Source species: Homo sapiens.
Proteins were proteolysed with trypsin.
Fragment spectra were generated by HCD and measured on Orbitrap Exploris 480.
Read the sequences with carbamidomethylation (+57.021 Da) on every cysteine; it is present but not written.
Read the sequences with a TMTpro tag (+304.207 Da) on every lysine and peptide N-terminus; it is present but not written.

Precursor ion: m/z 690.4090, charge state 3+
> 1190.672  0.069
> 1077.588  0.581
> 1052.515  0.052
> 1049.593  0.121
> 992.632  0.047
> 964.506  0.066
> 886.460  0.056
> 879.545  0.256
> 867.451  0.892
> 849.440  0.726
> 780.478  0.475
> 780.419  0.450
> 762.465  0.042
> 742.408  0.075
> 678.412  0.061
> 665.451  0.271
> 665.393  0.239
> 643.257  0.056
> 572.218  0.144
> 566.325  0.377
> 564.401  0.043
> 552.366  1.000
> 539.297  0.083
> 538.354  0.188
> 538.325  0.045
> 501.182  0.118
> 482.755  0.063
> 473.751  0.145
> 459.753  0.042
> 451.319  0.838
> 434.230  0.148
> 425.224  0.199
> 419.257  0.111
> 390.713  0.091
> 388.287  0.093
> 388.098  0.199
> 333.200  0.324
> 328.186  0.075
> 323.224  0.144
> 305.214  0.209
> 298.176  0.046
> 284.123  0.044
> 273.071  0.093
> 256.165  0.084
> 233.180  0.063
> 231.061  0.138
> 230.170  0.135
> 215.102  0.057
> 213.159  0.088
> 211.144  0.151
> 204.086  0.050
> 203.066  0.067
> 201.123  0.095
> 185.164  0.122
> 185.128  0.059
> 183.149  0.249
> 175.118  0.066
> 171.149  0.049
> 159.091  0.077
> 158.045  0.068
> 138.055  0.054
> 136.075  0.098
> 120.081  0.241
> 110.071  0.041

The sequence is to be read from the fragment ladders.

The neutral mass calculated from the precursor m/z 690.4090 and charge 3+ is 2068.205 Da.

y ladder from the C-terminus, baseline water + proton = 19.018:
y1 451.319: +432.301 = K(+304.21)
y2 552.366: +101.047 = T
y3 665.451: +113.085 = L/I
y4 780.478: +115.027 = D
y5 879.545: +99.067 = V
y6 992.632: +113.087 = L/I
Intact peptide (MH+) less the final y ion: 1076.58 = residues not identified by this step

b series, read from the N-terminus, starting from a proton (1.007):
b1 419.257: +418.250 = N with the terminal +304.21
b2 566.325: +147.068 = F
b3 665.393: +99.068 = V
b4 780.419: +115.026 = D
b5 867.451: +87.032 = S
b6 964.506: +97.055 = P
b7 1077.588: +113.082 = L/I
b8 1190.672: +113.084 = L/I

The matched peptide is NFVDSPIIVDITK, calculated mass 2068.207 Da. These steps cannot tell L from I.

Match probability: 0.99
Ion assignments: 451.319 = y1, 552.366 = y2, 665.451 = y3, 780.478 = y4, 879.545 = y5, 992.632 = y6, 419.257 = b1, 566.325 = b2, 665.393 = b3, 780.419 = b4, 867.451 = b5, 964.506 = b6, 1077.588 = b7, 1190.672 = b8, 762.465 = y4-H2O, 849.440 = b5-H2O, 538.325 = a2, 1049.593 = a7, 183.149 = internal-PI-CO, 185.164 = internal-IV-CO, 203.066 = internal-DS, 211.144 = internal-PI, 213.159 = internal-IV, 215.102 = internal-VD, 298.176 = internal-SPI, 328.186 = internal-IVD, 120.081 = imm. F, 305.214 = whole tag